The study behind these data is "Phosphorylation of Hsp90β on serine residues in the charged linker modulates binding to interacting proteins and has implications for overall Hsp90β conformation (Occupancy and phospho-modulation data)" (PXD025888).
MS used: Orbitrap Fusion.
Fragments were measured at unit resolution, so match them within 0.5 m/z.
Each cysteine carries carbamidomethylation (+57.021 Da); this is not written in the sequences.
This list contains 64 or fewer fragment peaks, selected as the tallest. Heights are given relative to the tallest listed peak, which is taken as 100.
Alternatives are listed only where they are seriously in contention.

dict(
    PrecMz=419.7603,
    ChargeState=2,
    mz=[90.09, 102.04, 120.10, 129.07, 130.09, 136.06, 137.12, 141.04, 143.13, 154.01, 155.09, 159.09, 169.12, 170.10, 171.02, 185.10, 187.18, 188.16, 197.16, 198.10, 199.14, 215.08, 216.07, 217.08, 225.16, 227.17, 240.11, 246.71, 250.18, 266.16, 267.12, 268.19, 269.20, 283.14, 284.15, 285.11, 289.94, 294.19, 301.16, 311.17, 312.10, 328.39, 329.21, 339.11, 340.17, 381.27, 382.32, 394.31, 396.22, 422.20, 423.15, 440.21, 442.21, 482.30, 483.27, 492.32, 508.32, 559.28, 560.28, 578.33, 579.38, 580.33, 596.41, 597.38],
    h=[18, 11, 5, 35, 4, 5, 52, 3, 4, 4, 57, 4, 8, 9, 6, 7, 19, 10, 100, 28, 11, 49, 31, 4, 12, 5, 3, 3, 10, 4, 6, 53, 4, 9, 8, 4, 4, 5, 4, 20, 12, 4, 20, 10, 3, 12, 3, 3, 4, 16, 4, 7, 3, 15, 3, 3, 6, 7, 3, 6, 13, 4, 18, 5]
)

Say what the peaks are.
y1 +K(+8) 155.09, y2 +L 268.19, y3 +I 381.27, y4 +T 482.30, y5 +N 596.41, y1-H2O 137.12, y2-H2O 250.18, y5-H2O 578.33, y5-NH3 579.38, b2-H2O 225.16, b3-H2O 339.11, b4-H2O 440.21, a1 102.04, a2 215.08, a3 329.21, y3+i 382.32, y4+i 483.27, y5-NH3+i 580.33, y5+i 597.38

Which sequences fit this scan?
EINTILK(+8)
Probability correct: 99%

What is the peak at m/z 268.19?
m/z 268.19 is y2: the last 2 residues (LK), charge 1+.

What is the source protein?
Cyclin-dependent kinase 11A (CDK11A, Q9UQ88), residues 473 to 479; the same sequence is also encoded elsewhere (other genes: 1).